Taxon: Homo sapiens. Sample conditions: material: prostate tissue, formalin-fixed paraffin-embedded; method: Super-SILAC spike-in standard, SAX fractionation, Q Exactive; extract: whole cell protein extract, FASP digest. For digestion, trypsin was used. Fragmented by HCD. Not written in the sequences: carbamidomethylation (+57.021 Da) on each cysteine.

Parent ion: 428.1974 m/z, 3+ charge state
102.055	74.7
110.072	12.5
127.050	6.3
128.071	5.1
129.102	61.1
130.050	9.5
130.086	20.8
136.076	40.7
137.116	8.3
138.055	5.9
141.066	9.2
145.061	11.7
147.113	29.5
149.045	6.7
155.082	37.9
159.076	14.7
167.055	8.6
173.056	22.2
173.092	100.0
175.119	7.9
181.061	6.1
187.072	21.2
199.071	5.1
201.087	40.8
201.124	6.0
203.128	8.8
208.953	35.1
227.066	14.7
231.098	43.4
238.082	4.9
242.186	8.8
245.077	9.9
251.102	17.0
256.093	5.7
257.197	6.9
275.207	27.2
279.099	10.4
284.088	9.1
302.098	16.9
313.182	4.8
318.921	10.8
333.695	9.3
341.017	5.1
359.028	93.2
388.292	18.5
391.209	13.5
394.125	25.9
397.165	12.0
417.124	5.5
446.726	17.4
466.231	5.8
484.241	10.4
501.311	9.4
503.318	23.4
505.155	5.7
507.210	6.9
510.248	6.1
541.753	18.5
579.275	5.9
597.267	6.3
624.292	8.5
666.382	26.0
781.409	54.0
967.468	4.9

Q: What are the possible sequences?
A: AEDGEN[+0.9840]YDIKK, probability 0.99

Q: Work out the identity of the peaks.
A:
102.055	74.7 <immonium E>
110.072	12.5 <?>
127.050	6.3 <?>
128.071	5.1 <?>
129.102	61.1 <y1-H2O>
130.050	9.5 <?>
130.086	20.8 <y1-NH3>
136.076	40.7 <immonium Y>
137.116	8.3 <?>
138.055	5.9 <?>
141.066	9.2 <?>
145.061	11.7 <?>
147.113	29.5 <y1>
149.045	6.7 <?>
155.082	37.9 <?>
159.076	14.7 <?>
167.055	8.6 <?>
173.056	22.2 <?>
173.092	100.0 <a2>
175.119	7.9 <?>
181.061	6.1 <?>
187.072	21.2 <?>
199.071	5.1 <?>
201.087	40.8 <b2>
201.124	6.0 <?>
203.128	8.8 <?>
208.953	35.1 <?>
227.066	14.7 <?>
231.098	43.4 <?>
238.082	4.9 <?>
242.186	8.8 <?>
245.077	9.9 <?>
251.102	17.0 <?>
256.093	5.7 <?>
257.197	6.9 <y2-H2O>
275.207	27.2 <y2>
279.099	10.4 <?>
284.088	9.1 <int EDG-H2O>
302.098	16.9 <int EDG>
313.182	4.8 <?>
318.921	10.8 <?>
333.695	9.3 <y5 2+>
341.017	5.1 <?>
359.028	93.2 <?>
388.292	18.5 <y3>
391.209	13.5 <y6 2+>
394.125	25.9 <int N[+0.9840]YD>
397.165	12.0 <?>
417.124	5.5 <int DGEN[+0.9840]>
446.726	17.4 <y7-H2O 2+>
466.231	5.8 <?>
484.241	10.4 <y8 2+>
501.311	9.4 <?>
503.318	23.4 <y4>
505.155	5.7 <?>
507.210	6.9 <int N[+0.9840]YDI>
510.248	6.1 <?>
541.753	18.5 <y9 2+>
579.275	5.9 <?>
597.267	6.3 <y10-H2O 2+>
624.292	8.5 <?>
666.382	26.0 <y5>
781.409	54.0 <y6>
967.468	4.9 <y8>

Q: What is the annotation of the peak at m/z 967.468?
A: Ion: y8. m/z: 967.468. Corresponds to the last 8 residues (GENYDIKK), charge 1+.